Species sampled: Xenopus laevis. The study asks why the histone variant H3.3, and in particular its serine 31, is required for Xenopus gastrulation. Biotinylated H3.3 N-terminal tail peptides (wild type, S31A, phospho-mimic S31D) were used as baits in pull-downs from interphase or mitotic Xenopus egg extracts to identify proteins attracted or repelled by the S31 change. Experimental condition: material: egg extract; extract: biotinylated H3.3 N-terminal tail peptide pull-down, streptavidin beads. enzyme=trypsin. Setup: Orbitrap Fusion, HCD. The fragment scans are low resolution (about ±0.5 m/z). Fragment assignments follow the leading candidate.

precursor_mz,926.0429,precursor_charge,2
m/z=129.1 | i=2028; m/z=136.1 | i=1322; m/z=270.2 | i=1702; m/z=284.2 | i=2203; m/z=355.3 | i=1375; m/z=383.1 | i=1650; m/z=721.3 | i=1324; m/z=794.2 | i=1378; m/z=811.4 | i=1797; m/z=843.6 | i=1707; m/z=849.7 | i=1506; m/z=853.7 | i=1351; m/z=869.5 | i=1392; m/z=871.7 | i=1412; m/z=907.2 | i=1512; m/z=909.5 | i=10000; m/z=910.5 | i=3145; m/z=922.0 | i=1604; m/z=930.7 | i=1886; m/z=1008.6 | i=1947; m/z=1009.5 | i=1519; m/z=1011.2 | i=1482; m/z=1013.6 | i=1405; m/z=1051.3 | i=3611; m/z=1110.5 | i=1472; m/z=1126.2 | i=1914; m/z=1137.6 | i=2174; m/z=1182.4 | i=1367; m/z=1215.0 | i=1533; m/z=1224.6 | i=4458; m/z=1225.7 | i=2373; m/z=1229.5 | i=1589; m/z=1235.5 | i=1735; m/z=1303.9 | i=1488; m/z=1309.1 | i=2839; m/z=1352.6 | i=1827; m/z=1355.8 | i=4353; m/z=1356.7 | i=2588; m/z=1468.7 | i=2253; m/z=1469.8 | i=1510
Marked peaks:
284.2 b(3)
355.3 a(4)
383.1 b(4)
869.5 y(16) 2+
909.5 y(8)
910.5 y(8) isotope
1008.6 y(9)
1009.5 y(9) isotope
1137.6 y(10)
1224.6 y(11)
1225.7 y(11) isotope
1355.8 y(12)
1356.7 y(12) isotope
1468.7 y(13)
1469.8 y(13) isotope
Peptide: LLGVLMSEVPLSLNIPR (confidence 0.99)
Monoisotopic mass: 1850.0699 Da; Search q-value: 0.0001; Precursor neutral mass: 1850.071 Da